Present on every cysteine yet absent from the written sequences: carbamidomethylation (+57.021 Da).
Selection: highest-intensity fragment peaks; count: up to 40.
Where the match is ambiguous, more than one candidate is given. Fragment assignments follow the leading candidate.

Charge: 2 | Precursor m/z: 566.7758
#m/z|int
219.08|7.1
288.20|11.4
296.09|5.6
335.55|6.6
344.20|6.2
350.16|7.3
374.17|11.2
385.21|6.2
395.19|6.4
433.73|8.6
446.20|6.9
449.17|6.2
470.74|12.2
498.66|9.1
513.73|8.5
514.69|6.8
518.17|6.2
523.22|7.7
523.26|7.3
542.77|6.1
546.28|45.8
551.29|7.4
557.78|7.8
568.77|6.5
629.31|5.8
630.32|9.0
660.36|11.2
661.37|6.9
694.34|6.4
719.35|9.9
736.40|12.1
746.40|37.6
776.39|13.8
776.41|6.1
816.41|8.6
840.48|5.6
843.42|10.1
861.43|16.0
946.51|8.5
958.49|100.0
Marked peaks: 288.20 -> y2 +IR | 546.28 -> y4 +EE | 746.40 -> y6 +SI | 861.43 -> y7 +D | 958.49 -> y8 +P | 523.26 -> y9++ +S | 843.42 -> y7-H2O | 470.74 -> y8-H2O++ | 557.78 -> p-H2O++
First choice: SSPDSIEEIR
P(correct): 0.99
Bond coverage: 6 of 9
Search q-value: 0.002
Protein match: Glycosyltransferase family 1 protein (CCNA_03922, A0A0H3J1H3)
Residues: 63-72
Taxon: Caulobacter vibrioides
Measured neutral mass: 1131.537 Da

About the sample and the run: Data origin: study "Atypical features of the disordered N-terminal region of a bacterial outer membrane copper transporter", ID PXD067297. Species: Caulobacter vibrioides NA1000. The proteins had been digested by trypsin. Tandem mass spectra were obtained on timsTOF Pro.